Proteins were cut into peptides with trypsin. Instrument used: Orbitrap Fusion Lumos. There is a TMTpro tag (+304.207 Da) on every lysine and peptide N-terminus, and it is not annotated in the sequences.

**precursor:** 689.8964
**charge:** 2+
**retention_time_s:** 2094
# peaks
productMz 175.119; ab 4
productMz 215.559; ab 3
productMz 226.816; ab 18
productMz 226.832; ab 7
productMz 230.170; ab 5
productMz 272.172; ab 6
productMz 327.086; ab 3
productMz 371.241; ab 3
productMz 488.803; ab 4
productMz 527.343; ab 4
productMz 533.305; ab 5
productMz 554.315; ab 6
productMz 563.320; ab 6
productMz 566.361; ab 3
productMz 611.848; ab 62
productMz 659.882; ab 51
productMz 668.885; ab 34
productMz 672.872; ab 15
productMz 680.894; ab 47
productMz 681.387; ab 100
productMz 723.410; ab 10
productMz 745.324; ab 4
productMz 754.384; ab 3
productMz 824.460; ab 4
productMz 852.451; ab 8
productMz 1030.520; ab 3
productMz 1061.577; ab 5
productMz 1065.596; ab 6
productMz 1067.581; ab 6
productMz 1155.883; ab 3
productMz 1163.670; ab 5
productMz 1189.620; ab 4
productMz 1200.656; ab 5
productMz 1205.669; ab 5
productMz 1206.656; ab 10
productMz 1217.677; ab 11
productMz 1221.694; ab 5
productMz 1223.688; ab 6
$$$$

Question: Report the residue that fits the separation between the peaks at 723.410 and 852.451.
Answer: gap=129.041; residue=glutamate (E); residue mass=129.043

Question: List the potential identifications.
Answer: FRDEVRPR (95%)

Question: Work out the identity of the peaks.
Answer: y1 175.12 | y2 272.17 | y4 527.34 | b6++ 554.32 | parent-H2O++ 680.89 | parent-NH3++ 681.39 | b3 723.41 | y6-NH3 754.38 | a4 824.46 | b4 852.45

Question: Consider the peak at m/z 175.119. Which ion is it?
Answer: The peak at m/z 175.119 belongs to y1, i.e. the last residue (R), charge 1+.

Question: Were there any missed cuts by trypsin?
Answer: Yes, 1; the enzyme did not cut after R2.

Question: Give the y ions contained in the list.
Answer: y1, y2 and y4.

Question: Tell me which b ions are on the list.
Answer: b3, b4 and b6.